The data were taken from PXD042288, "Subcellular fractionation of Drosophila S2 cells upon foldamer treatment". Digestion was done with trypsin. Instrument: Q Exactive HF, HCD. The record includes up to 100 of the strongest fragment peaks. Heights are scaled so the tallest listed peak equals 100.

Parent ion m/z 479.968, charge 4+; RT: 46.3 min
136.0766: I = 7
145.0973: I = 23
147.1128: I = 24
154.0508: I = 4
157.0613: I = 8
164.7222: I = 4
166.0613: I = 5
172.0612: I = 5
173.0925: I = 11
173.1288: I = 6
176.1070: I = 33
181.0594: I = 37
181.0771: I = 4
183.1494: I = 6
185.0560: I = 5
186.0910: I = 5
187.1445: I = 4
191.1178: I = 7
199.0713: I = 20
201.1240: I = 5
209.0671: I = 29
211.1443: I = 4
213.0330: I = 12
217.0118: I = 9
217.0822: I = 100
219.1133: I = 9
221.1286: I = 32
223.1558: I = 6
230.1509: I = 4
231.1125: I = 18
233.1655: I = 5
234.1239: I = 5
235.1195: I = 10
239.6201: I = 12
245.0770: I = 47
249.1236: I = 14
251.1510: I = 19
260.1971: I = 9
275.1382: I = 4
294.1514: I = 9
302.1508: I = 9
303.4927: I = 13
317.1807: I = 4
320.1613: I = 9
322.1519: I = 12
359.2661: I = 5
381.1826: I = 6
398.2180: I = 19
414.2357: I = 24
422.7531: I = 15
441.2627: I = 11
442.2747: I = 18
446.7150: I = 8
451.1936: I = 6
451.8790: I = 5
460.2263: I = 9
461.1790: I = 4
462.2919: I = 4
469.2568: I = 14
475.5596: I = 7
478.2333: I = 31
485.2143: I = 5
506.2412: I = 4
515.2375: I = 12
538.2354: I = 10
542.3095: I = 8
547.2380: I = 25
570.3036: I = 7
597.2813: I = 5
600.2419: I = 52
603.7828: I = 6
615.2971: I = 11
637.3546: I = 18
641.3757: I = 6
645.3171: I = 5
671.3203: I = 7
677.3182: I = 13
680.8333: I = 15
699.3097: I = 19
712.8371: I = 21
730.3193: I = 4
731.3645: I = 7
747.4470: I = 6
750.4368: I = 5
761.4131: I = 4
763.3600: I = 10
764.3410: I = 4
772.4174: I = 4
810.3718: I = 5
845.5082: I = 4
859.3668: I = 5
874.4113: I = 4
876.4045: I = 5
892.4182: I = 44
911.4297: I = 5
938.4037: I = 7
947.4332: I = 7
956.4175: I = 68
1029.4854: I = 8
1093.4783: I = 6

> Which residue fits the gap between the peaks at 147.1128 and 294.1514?
Measured gap 147.0386 versus residue mass 147.0354: a match to methionine (M) with oxidation.

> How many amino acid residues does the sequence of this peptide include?
A total of 16 residues.

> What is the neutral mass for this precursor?
A neutral mass of 1915.843 Da follows from (m/z − 1.00728) × 4.

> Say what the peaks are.
147.1128 (y1), 294.1514 (y2), 381.1826 (y3), 478.2333 (y4), 239.6201 (y4++), 615.2971 (y5), 730.3193 (y6), 859.3668 (y7), 956.4175 (y8), 1093.4783 (y9), 547.2380 (y9++), 603.7828 (y10++), 677.3182 (y11++), 451.8790 (y11+++), 712.8371 (y12++), 475.5596 (y12+++), 763.3600 (y13++), 245.0770 (b2), 230.1509 (y2-CH4SO), 317.1807 (y3-CH4SO), 414.2357 (y4-CH4SO), 460.2263 (y4-H2O), 597.2813 (y5-H2O), 938.4037 (y8-H2O), 538.2354 (y9-H2O++), 645.3171 (y11-CH4SO++), 680.8333 (y12-CH4SO++), 731.3645 (y13-CH4SO++), 892.4182 (y15-H2O++), 217.0822 (a2), 302.1508 (int FTA-H2O), 320.1613 (int FTA), 322.1519 (int HPS), 398.2180 (int FLH), 469.2568 (int AFLH)

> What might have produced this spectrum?
* DEFTAFLHPEDHPSM[Oxidation]K: very strong

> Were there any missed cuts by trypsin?
Count: 0.

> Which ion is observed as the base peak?
m/z 217.0822 is assigned as a2, that is, the first 2 residues (DE), charge 1+, minus CO.

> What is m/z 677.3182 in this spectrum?
Assignment for m/z 677.3182: y11++, i.e. the last 11 residues (FLHPEDHPSMK), charge 2+.